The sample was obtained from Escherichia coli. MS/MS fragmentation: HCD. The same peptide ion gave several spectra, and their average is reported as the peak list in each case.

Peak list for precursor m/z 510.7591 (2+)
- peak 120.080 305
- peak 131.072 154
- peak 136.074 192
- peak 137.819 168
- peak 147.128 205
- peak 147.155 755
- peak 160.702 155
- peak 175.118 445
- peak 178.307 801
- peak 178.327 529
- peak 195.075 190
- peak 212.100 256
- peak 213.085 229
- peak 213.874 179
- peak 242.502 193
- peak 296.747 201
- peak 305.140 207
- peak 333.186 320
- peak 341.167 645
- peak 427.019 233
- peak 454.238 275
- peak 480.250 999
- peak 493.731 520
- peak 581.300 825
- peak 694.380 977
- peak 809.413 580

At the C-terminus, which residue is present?
It is arginine (R).

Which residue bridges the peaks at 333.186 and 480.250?
The gap comes to 147.064. The residue that fits is phenylalanine (F), residue mass 147.068.

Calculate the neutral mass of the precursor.
In daltons, 1019.504, from (m/z − 1.00728) × 2.

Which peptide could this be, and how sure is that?
NPDLTFSAR
P(correct): 99%
Also possible: none

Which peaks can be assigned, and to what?
120.080 = immonium F, 175.118 = y(1), 195.075 = b(2)-NH3, 212.100 = b(2), 213.085 = int. PD, 333.186 = y(3), 480.250 = y(4), 581.300 = y(5), 694.380 = y(6), 809.413 = y(7)

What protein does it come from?
Glutamate--cysteine ligase (gshA, P0A6W9), residues 442 to 450.